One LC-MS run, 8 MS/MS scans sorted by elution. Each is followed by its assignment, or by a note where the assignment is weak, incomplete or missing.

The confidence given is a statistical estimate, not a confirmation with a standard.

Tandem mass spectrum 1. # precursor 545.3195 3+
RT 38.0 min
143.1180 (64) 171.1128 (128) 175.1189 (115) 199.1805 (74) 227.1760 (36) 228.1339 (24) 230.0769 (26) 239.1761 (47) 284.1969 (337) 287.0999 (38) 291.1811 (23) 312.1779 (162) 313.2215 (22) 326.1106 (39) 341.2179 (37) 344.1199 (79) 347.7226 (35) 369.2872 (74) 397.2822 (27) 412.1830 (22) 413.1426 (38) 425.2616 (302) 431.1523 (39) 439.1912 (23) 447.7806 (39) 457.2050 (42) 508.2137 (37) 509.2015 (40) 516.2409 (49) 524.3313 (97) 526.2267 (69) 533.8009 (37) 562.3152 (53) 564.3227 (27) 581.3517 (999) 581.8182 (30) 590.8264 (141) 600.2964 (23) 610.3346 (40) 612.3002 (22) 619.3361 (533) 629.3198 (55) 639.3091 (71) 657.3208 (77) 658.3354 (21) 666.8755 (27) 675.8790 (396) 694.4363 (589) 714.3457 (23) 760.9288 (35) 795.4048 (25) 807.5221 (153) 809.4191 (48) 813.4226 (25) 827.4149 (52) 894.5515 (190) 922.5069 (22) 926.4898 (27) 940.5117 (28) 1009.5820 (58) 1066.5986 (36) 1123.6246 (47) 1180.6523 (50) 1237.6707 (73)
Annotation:
- y1, 175.1189
- y2, 312.1779
- y3, 425.2616
- y4, 524.3313
- y5, 581.3517
- y5^2, 291.1811
- y6, 694.4363
- y6^2, 347.7226
- y7, 807.5221
- y8, 894.5515
- y8^2, 447.7806
- y9, 1009.5820
- y10, 1066.5986
- y10^2, 533.8009
- y11, 1123.6246
- y11^2, 562.3152
- y12, 1180.6523
- y12^2, 590.8264
- y13, 1237.6707
- y13^2, 619.3361
- y14^2, 675.8790
- y16^2, 760.9288
- b2, 171.1128
- b3, 284.1969
- b4, 397.2822
- b11, 940.5117
- y5-NH3, 564.3227
- y12-H2O^2, 581.8182
- y13-H2O^2, 610.3346
- y14-H2O^2, 666.8755
- b10-H2O, 809.4191
- b11-H2O, 922.5069
- a2, 143.1180
- a4, 369.2872
- internal-IL-CO, 199.1805
- internal-IL, 227.1760
- internal-LGG, 228.1339
- internal-GGD, 230.0769
- internal-GGGD, 287.0999
- internal-GILG, 341.2179
Best match: LGILGGGGDSLIGVLHR (99%)
Precursor mass error: +3.4 ppm

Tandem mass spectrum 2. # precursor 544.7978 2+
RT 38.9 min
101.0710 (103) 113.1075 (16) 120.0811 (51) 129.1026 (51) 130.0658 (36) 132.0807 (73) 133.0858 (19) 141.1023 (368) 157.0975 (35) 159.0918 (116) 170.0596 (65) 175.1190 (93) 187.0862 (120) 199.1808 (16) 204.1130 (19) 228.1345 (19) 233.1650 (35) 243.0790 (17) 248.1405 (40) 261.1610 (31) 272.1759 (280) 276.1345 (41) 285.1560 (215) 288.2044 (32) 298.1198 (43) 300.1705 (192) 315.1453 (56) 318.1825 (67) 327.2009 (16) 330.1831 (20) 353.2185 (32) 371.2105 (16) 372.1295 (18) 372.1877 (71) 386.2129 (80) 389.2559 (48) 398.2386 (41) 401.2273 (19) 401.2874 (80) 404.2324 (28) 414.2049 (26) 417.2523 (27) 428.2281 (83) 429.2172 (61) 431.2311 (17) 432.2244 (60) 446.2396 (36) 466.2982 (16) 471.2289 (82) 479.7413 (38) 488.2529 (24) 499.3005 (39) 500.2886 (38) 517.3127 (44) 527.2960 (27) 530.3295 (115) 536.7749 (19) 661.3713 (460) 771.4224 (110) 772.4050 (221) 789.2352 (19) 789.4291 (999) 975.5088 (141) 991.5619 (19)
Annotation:
- y1, 175.1190
- y2, 288.2044
- y3, 401.2874
- y4, 530.3295
- y5, 661.3713
- y6, 789.4291
- y7, 975.5088
- y7^2, 488.2529
- b2, 300.1705
- b3, 428.2281
- y6-H2O, 771.4224
- y6-NH3, 772.4050
- y6-H2O^2, 386.2129
- y7-NH3^2, 479.7413
- a2, 272.1759
- internal-WQ, 315.1453
- Imm-Q, 101.0710
- Imm-W, 159.0918
Best match: LWQMELLR (90%)
Precursor mass error: -3.5 ppm

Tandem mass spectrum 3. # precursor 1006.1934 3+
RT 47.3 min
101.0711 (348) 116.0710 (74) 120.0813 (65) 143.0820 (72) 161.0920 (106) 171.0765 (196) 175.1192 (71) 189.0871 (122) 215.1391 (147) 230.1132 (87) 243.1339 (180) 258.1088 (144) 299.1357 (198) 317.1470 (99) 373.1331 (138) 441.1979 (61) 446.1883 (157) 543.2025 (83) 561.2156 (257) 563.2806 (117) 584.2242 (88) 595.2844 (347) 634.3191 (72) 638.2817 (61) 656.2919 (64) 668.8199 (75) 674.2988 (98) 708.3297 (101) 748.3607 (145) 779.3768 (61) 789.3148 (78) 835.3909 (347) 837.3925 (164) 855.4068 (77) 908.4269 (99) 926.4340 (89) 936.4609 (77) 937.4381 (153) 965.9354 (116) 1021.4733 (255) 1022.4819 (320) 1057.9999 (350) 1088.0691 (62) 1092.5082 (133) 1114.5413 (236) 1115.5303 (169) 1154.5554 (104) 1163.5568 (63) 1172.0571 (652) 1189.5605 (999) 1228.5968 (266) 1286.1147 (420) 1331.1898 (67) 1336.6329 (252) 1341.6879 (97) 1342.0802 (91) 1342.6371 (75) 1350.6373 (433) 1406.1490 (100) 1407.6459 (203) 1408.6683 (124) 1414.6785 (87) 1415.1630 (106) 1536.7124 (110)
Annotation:
- y20^2, 1088.0691
- y25^2, 1331.1898
- b2, 243.1339
- b13, 1342.6371
- a2, 215.1391
- Imm-Q, 101.0711
- Imm-F, 120.0813
Best match: ELIDNSGLDVQSAVQFQEAADKVKEVLA (60%)
Likely also present: STQEDIDLALDAAHEAFPAWSNASATER (3+), giving y1 175.1192, b2 189.0871, b3 317.1470, b4 446.1883, b5 561.2156, y5 563.2806, y6 634.3191, b6 674.2988, y7 748.3607, y8 835.3909, y9 1021.4733, y10 1092.5082, y11 1189.5605, y12 1336.6329, y14 1536.7124

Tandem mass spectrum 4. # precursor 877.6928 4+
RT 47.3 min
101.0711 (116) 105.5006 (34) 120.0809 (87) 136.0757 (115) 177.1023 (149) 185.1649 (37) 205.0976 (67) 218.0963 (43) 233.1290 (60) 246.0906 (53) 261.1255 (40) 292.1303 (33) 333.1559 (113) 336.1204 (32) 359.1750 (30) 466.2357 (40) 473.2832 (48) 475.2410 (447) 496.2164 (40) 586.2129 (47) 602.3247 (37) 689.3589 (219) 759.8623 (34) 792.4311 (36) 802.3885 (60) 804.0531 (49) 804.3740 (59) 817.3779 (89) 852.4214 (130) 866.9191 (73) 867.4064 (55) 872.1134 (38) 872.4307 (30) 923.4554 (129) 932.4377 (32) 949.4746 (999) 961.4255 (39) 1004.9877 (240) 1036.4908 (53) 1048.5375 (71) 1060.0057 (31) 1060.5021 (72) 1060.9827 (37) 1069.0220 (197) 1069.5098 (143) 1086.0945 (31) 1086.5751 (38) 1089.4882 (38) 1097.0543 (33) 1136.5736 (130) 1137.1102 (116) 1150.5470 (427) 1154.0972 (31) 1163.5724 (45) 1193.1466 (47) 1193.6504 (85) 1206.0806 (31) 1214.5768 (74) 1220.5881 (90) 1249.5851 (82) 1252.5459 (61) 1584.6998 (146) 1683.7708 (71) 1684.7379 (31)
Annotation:
- y6, 689.3589
- y20^2, 1097.0543
- a2, 185.1649
- Imm-Q, 101.0711
- Imm-F, 120.0809
Best match: VLNDNFGIEEALMTTIHASTSTQFVVDSPSRK (60%)

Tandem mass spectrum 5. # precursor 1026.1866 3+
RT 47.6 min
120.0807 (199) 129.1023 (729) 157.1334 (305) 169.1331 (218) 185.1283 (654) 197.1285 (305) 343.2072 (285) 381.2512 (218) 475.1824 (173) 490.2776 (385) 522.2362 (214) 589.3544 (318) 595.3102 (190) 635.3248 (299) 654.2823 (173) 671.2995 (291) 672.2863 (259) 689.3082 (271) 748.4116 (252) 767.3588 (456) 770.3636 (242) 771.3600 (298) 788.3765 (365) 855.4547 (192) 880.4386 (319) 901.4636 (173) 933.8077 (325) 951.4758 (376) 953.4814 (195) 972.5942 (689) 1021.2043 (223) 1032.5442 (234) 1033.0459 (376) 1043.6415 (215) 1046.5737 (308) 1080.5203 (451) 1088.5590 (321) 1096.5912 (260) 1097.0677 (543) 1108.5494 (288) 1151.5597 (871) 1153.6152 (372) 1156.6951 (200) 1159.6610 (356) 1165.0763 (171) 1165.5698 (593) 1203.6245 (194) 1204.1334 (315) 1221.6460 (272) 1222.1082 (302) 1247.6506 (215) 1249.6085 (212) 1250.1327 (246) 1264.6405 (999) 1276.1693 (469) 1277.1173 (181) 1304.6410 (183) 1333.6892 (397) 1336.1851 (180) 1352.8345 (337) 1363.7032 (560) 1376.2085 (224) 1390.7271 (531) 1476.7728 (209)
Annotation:
- y3, 343.2072
- y4, 490.2776
- y5, 589.3544
- y9, 1046.5737
- y10, 1159.6610
- y20^2, 1165.0763
- b4, 522.2362
- b5, 635.3248
- b6, 748.4116
- y24-H2O^2, 1390.7271
- Imm-F, 120.0807
Best match: MFKDLINYFDEGDVMVLNNTKVFPAR (90%)
Precursor mass error: +5.9 ppm

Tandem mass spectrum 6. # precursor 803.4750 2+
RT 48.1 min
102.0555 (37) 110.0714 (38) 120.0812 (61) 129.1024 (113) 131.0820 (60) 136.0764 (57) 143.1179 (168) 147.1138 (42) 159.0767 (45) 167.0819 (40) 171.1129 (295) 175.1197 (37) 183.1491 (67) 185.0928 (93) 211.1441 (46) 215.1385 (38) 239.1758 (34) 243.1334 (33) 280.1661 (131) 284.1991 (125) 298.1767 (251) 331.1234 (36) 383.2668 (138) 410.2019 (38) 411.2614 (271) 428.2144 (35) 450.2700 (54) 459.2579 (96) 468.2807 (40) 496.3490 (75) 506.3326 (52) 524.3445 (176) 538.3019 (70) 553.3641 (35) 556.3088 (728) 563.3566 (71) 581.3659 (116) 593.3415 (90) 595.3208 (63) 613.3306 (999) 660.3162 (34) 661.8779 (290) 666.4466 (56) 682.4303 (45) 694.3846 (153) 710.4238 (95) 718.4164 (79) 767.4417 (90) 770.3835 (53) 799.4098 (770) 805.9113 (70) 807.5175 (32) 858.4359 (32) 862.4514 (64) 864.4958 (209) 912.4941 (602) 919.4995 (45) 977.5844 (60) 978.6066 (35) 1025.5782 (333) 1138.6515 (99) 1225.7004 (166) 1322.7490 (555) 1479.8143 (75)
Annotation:
- y1, 147.1138
- y5, 459.2579
- y6, 556.3088
- y7, 613.3306
- y8, 799.4098
- y9, 912.4941
- y10, 1025.5782
- y12, 1225.7004
- y13, 1322.7490
- y13^2, 661.8779
- y14^2, 718.4164
- b2, 171.1129
- b3, 284.1991
- b5, 468.2807
- b6, 581.3659
- y1-H2O, 129.1024
- y6-H2O, 538.3019
- y7-H2O, 595.3208
- b5-H2O, 450.2700
- b6-H2O, 563.3566
- a2, 143.1179
- internal-PS-H2O, 167.0819
- internal-LP-CO, 183.1491
- internal-PS, 185.0928
- internal-LP, 211.1441
- internal-LPS-H2O, 280.1661
- internal-LPS, 298.1767
- internal-PPGTG, 410.2019
- internal-ILPS, 411.2614
- internal-PSLIL, 524.3445
- internal-PSLILW, 710.4238
Best match: GILPSLILWGPPGTGK (99%)
Precursor mass error: +4.0 ppm
Likely also present: SAGDLELDKPLYELGITGIFTR (3+), giving b2 159.0767, y1 175.1197, b4 331.1234, y5 593.3415, y6 694.3846, y8 864.4958, y9 977.5844, y13 1479.8143

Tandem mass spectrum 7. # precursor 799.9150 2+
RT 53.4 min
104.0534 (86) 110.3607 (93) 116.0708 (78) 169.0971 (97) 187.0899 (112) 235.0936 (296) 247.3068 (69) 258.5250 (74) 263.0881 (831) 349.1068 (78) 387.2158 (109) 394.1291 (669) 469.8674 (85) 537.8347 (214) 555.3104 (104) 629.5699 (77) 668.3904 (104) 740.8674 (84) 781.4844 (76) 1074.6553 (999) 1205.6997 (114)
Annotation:
- y10, 1074.6553
- y10^2, 537.8347
- y11, 1205.6997
- b2, 263.0881
- b3, 394.1291
- a2, 235.0936
- internal-PA, 169.0971
- internal-PALTTA, 555.3104
- Imm-M, 104.0534
Best match: MMMMPALTTALLFK (60%)

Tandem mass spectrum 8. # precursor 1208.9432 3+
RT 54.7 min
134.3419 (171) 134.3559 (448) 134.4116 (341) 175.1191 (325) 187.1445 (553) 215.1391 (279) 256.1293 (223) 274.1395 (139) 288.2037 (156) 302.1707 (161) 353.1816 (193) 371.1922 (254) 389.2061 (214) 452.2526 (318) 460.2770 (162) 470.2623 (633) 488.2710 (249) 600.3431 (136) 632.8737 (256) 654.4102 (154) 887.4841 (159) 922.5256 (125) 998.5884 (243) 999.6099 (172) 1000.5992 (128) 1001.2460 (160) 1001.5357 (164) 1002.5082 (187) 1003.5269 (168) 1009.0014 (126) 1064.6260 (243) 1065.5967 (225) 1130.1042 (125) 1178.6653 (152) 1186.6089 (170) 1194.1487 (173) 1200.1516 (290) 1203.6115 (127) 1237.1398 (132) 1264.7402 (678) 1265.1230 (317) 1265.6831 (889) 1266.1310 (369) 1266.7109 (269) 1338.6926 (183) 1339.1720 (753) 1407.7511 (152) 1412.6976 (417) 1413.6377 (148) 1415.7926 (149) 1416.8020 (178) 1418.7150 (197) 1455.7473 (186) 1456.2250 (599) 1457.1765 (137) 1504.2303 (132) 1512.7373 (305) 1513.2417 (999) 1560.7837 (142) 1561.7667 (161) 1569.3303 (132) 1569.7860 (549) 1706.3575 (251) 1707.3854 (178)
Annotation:
- y1, 175.1191
- y5, 654.4102
- y9, 1064.6260
- y10, 1178.6653
- y22^2, 1265.1230
- y26^2, 1512.7373
- b2, 215.1391
- b3, 302.1707
- b4, 389.2061
- b5, 488.2710
- y26-NH3^2, 1504.2303
- y27-NH3^2, 1560.7837
- b4-H2O, 371.1922
- b5-H2O, 470.2623
- a2, 187.1445
- a5, 460.2770
- internal-SSV-H2O, 256.1293
- internal-SSV, 274.1395
- y26^2 isotope, 1513.2417
Best match: TLSSVINSFFGTNQLSQFMDQTNPLAEITHKR (90%)
Precursor mass error: +1.0 ppm

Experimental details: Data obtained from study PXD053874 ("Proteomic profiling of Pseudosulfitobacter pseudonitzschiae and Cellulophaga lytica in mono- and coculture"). The study's record names Cellulophaga lytica and Pseudosulfitobacter pseudonitzschiae. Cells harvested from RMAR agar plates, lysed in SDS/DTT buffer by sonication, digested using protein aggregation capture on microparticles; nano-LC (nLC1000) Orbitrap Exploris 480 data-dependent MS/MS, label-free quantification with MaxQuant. Experimental condition: material: cells from agar colonies; medium: RMAR agar (1.2% agar). The protease used was trypsin. Data were collected with HCD fragmentation on Orbitrap Exploris 480.